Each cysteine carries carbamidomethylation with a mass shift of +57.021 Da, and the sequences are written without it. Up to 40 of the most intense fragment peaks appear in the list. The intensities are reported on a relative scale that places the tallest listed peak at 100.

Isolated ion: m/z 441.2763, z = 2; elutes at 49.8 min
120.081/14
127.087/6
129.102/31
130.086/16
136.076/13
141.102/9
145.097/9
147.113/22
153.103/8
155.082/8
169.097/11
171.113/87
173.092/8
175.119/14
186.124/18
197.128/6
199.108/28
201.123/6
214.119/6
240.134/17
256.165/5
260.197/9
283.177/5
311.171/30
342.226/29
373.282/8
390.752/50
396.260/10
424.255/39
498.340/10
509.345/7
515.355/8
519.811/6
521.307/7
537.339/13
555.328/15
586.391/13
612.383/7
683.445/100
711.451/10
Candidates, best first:
1. TPPAAALLK: confident
PTMs: none
Error: -0.2 ppm
Intensity explained: 75%
Neutral mass: 880.538 Da
Order taken from the database: none
Annotated peaks:
120.081/14 = none
127.087/6 = none
129.102/31 = y1-H2O
130.086/16 = y1-NH3
136.076/13 = none
141.102/9 = internal PA-CO
145.097/9 = none
147.113/22 = y1
153.103/8 = none
155.082/8 = none
169.097/11 = internal PA
171.113/87 = a2
173.092/8 = none
175.119/14 = none
186.124/18 = none
197.128/6 = none
199.108/28 = b2
201.123/6 = none
214.119/6 = internal AAA
240.134/17 = internal PAA
256.165/5 = internal AAL
260.197/9 = y2
283.177/5 = none
311.171/30 = internal PAAA
342.226/29 = y7++
373.282/8 = y3
390.752/50 = y8++
396.260/10 = none
424.255/39 = internal PAAAL
498.340/10 = none
509.345/7 = none
515.355/8 = y5
519.811/6 = none
521.307/7 = internal PPAAAL
537.339/13 = internal PAAALL
555.328/15 = none
586.391/13 = y6
612.383/7 = none
683.445/100 = y7
711.451/10 = none

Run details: The sample: organism: human gut microbiota; material: fecal microbes (stool). Proteins were cut into peptides with trypsin. The mass spectrometer used was Orbitrap Fusion, with HCD as the fragmentation method.